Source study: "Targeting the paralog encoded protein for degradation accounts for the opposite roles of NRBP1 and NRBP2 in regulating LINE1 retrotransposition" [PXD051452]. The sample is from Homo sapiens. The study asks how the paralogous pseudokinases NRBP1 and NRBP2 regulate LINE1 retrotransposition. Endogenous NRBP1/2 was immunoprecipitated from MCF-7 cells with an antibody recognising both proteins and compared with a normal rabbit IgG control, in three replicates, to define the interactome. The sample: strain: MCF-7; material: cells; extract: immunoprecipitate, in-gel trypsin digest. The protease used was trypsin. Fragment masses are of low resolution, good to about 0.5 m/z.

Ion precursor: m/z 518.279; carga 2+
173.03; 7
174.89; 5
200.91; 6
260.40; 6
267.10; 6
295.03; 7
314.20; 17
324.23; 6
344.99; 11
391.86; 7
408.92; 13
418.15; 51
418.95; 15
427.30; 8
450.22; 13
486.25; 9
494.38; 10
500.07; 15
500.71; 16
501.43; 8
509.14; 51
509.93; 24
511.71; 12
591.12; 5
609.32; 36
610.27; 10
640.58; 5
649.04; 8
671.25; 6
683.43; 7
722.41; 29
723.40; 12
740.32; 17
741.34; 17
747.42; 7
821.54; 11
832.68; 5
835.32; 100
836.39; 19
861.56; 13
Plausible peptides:
* SILLDM(ox)ATR, near certain
Bond coverage: 5 of 8; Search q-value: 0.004; Measured neutral mass: 1034.543 Da
Fragment matches:
* 835.32 = y7
* 509.14 = parent-H2O^2
* 418.15 = y7^2
* 609.32 = y5
* 722.41 = y6
* 836.39 = y7 isotope
* 314.20 = b3
* 861.56 = b8
* 723.40 = y6 isotope
* 494.38 = y4
* 610.27 = y5 isotope
* 427.30 = b4
* 173.03 = a2
* 671.25 = b6-H2O